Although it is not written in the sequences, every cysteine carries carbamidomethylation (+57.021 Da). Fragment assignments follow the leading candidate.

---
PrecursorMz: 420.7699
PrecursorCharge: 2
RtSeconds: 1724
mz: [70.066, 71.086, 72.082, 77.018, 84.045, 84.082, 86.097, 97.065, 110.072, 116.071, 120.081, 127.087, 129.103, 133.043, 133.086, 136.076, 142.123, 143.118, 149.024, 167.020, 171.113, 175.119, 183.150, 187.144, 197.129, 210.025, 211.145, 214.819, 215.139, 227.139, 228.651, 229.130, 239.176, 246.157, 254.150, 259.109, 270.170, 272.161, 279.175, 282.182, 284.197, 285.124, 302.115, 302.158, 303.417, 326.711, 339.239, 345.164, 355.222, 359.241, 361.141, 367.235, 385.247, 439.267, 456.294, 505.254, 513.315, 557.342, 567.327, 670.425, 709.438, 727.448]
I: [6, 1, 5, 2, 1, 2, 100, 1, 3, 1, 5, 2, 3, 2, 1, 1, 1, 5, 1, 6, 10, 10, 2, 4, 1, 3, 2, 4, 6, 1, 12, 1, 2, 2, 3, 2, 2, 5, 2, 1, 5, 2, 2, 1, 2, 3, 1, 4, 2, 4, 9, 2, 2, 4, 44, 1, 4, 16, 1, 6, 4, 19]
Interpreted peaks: 175.119: y1 | 246.157: y2 | 359.241: y3 | 456.294: y4 | 228.651: y4^2 | 557.342: y5 | 279.175: y5^2 | 670.425: y6 | 727.448: y7 | 171.113: b2 | 284.197: b3 | 385.247: b4 | 229.130: y2-NH3 | 439.267: y4-NH3 | 270.170: y5-H2O^2 | 326.711: y6-H2O^2 | 709.438: y7-H2O | 355.222: y7-H2O^2 | 367.235: b4-H2O | 143.118: a2 | 183.150: int. PL-CO | 187.144: int. LT-CO | 197.129: int. LT-H2O | 211.145: int. PL | 215.139: int. LT | 254.150: int. GLT-H2O | 272.161: int. GLT | 282.182: int. PLA | 70.066: immonium P | 86.097: immonium L/I
Match: LGLTPLAR
Assignment confidence: firm, 99%
Elemental formula: C38H69N11O10
Bonds covered: 7 of 7
From protein: Acetyl-CoA acetyltransferase (atoB, A0A0S4KN93)
Location: 272-279
Species: Candidatus Nitrospira
Precursor neutral mass: 839.525 Da
Order not fixed by the main ion series: none

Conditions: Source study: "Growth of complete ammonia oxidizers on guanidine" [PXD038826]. Species of origin: Candidatus Nitrospira inopinata. The peptides come from proteins digested with trypsin. Instrument and fragmentation method: Q Exactive HF, HCD.